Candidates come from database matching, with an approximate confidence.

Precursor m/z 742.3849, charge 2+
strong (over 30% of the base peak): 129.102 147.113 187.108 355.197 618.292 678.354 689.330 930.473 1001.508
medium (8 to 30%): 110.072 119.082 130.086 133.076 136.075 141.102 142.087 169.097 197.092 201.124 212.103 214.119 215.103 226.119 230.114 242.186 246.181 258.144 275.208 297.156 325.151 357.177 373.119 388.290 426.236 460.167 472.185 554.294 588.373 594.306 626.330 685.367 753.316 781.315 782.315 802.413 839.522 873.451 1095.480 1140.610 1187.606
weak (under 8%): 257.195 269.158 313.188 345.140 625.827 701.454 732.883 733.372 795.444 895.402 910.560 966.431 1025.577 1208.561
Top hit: GAPAK(+58.01)AGAIAPC(+57.02)DVK
Estimated confidence: more likely than not
Ion assignments: y_1-H2O (129.10), y_1-NH3 (130.09), y_1 (147.11), b_3 (226.12), y_2 (246.18), a_4 (269.16), b_4 (297.16), internal-AGAI (313.19), internal-PAK(+58.01) (355.20), internal-PC(+57.02)D (373.12), internal-APAK(+58.01) (426.24), internal-PC(+57.02)DV (472.19), b_6 (554.29), y_11++ (594.31), y_5 (618.29), y_13++ (678.35), y_6 (689.33), precursor-H2O++ (733.37), b_9 (795.44), y_7 (802.41), y_8 (873.45), y_9 (930.47), y_10 (1001.51), y_11 (1187.61)

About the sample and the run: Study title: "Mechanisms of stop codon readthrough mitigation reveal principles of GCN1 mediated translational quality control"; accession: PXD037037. The study's record names Caenorhabditis elegans and Homo sapiens. Digest: trypsin. MS instrument: Q Exactive HF | fragmentation: HCD.